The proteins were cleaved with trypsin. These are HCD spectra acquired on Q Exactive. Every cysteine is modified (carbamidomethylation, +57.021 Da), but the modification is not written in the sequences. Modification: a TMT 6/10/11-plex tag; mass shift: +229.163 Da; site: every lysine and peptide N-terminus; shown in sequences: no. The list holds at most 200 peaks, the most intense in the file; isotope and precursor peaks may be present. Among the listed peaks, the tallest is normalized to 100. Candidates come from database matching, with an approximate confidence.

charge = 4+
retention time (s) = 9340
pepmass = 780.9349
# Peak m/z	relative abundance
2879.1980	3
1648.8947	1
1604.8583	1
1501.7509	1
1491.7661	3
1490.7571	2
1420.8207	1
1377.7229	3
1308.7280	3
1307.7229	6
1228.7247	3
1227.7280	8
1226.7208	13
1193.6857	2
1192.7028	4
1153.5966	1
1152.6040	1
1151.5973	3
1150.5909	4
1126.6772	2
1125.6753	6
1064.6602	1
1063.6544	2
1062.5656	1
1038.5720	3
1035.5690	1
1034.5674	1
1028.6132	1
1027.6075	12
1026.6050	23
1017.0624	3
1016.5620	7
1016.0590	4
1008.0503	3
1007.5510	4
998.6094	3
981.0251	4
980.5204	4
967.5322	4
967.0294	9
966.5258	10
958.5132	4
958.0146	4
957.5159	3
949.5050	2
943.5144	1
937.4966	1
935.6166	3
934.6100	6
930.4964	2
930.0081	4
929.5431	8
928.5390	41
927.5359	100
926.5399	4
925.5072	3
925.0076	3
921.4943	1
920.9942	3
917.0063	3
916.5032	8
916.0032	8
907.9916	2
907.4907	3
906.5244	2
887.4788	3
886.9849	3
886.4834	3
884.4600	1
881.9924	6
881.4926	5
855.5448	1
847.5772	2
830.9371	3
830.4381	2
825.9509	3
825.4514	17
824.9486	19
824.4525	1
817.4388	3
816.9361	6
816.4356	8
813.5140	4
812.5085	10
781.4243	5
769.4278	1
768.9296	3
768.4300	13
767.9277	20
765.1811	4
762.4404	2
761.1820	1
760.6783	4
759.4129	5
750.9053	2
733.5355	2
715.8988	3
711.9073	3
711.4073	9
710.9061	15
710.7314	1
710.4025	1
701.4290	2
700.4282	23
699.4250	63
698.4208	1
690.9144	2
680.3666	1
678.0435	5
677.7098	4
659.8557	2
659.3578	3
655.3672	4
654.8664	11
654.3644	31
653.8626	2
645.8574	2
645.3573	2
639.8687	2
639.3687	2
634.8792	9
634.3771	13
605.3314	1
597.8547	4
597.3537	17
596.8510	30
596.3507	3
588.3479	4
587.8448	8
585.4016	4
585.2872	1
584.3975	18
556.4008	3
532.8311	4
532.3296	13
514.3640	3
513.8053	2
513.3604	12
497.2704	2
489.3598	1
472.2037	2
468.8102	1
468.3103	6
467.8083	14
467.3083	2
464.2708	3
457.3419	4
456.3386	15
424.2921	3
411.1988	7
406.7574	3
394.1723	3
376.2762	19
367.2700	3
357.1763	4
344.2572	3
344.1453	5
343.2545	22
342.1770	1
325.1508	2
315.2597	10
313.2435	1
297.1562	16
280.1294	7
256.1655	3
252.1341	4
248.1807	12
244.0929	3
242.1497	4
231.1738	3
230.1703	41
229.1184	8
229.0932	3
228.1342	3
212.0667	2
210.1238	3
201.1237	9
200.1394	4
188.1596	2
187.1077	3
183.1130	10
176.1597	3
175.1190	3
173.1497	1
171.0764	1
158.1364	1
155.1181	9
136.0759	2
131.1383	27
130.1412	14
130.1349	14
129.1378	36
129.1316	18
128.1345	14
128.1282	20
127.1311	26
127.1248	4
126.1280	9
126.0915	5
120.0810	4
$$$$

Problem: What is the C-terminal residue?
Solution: K (lysine).

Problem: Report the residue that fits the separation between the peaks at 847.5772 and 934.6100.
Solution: The observed gap, 87.0328, agrees with the residue mass of serine (S), 87.0320.

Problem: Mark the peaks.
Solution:
927.5359 → b7
699.4250 → b5
230.1703 → whole tag
928.5390 → b7 13C
129.1378 → reporter
654.3644 → y7 2+
596.8510 → y6 2+
131.1383 → reporter
127.1311 → reporter
700.4282 → b5 13C
1026.6050 → b8
343.2545 → b1
128.1282 → reporter
767.9277 → y9 2+
376.2762 → y1
824.9486 → y10 2+
584.3975 → b4
129.1316 → reporter
825.4514 → y10 2+ 13C
597.3537 → y6 2+ 13C
456.3386 → b2
710.9061 → y8 2+
467.8083 → y4 2+
130.1412 → reporter
128.1345 → reporter
130.1349 → reporter
532.3296 → y5 2+
768.4300 → y9 2+ 13C
513.3604 → b3
1027.6075 → b8 13C
654.8664 → y7 2+ 13C
315.2597 → a1
812.5085 → b6
183.1130 → internal SL-H2O
711.4073 → y8 2+ 13C
201.1237 → internal SL
126.1280 → reporter
916.0032 → y12-H2O 2+
816.4356 → y10-NH3 2+
929.5431 → b7 13C2
587.8448 → y6-H2O 2+
916.5032 → y12-H2O 2+ 13C
229.1184 → internal DL
816.9361 → y10-NH3 2+ 13C
881.9924 → y11 2+ 13C
1125.6753 → b9
1307.7229 → y7
468.3103 → y4 2+ 13C
934.6100 → y4
759.4129 → y9-NH3 2+
881.4926 → y11 2+
344.1453 → internal DLD
532.8311 → y5 2+ 13C
127.1248 → reporter
242.1497 → internal LGA
588.3479 → y6-H2O 2+ 13C
597.8547 → y6 2+ 13C2
813.5140 → b6 13C
655.3672 → y7 2+ 13C2
585.4016 → b4 13C
457.3419 → b2 13C
1192.7028 → y6
357.1763 → internal LGAD
200.1394 → internal LN-CO
1308.7280 → y7 13C
817.4388 → y10-NH3 2+ 13C2
244.0929 → internal GAD
424.2921 → y3 2+
229.0932 → internal NN
344.2572 → b1 13C
825.9509 → y10 2+ 13C2
367.2700 → y2 2+
925.5072 → y12 2+ 13C
556.4008 → a4
768.9296 → y9 2+ 13C2
925.0076 → y12 2+
935.6166 → y4 13C
917.0063 → y12-H2O 2+ 13C2
231.1738 → whole tag 13C
514.3640 → b3 13C
228.1342 → internal LN
998.6094 → a8
711.9073 → y8 2+ 13C2
847.5772 → y3
1126.6772 → b9 13C
701.4290 → b5 13C2
733.5355 → y2
472.2037 → internal NLDE
645.3573 → y7-H2O 2+
1063.6544 → y5
645.8574 → y7-H2O 2+ 13C
342.1770 → internal LNN
1648.8947 → y10
1028.6132 → b8 13C2
1064.6602 → y5 13C
769.4278 → y9 2+ 13C3
468.8102 → y4 2+ 13C2

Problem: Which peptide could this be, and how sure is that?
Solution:
* ILGADLDVVM(ox)SLNNLDEESNKK, confident, 99%